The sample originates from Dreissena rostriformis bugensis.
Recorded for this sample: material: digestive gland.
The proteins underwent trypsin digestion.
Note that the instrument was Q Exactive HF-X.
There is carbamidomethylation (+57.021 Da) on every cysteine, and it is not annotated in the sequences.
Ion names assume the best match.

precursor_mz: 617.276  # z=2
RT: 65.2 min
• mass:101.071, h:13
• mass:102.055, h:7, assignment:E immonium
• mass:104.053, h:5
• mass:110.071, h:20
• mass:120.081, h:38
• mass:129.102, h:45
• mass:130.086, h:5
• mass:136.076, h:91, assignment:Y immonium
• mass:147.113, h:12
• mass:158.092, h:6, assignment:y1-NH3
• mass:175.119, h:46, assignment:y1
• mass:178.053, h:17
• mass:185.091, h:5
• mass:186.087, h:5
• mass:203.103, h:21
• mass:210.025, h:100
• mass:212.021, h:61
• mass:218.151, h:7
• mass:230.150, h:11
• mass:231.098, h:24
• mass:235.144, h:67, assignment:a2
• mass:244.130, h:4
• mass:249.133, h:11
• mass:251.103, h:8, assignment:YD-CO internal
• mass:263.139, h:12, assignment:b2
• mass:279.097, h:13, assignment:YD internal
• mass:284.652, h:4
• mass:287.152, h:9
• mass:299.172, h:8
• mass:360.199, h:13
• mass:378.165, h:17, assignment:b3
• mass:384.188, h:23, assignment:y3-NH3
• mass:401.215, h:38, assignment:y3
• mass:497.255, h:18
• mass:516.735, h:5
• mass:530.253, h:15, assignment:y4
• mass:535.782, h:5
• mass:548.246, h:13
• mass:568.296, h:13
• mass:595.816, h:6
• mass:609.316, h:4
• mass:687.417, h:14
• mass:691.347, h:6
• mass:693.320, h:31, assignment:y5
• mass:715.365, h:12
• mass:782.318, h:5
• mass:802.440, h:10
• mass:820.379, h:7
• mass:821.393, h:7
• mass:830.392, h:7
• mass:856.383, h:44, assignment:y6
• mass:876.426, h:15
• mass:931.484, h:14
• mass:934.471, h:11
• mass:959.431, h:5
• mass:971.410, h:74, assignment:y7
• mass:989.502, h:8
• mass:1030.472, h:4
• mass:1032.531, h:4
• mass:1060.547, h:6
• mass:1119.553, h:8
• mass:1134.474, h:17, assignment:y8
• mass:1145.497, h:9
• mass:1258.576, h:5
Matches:
#1 VYDYYEPER (very strong)
Intensity explained: 43%
Cleavages seen: 7 of 8
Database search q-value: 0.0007
Order taken from the database: P7-E8